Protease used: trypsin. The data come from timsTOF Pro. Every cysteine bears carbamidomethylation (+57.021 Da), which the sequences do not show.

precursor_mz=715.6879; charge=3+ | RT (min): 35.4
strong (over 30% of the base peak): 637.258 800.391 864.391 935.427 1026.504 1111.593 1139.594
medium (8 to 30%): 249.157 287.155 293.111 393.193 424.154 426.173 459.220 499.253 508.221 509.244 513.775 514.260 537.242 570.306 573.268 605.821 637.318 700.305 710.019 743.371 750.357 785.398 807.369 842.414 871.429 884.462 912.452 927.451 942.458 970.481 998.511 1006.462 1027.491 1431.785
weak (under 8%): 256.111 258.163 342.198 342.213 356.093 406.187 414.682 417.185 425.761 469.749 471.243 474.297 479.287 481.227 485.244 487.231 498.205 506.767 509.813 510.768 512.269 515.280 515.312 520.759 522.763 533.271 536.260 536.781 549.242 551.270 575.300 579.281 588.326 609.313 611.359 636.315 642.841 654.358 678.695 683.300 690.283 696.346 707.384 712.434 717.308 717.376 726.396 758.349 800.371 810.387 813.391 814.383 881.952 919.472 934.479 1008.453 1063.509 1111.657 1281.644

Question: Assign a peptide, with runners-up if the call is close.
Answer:
* YLGGHGDLVGGIAAGGIEDM[+15.9949]AR - high

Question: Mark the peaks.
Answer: a2 = 249.157; y3 = 393.193; b10(2+) = 485.244; y4 = 508.221; y11-18(2+) = 551.270; b12(2+) = 570.306; y5-64 = 573.268; b13(2+) = 605.821; y5 = 637.258; b7 = 700.305; prec-17(3+) = 710.019; y7-64 = 743.371; y6 = 750.357; a8 = 785.398; y17-18(2+) = 800.391; y7 = 807.369; b8 = 813.391; y8 = 864.391; y9-64 = 871.429; a9 = 884.462; b9 = 912.452; y9 = 935.427; a11 = 998.511; y10 = 1006.462; b11 = 1026.504; a12 = 1111.593; b12 = 1139.594; b14 = 1281.644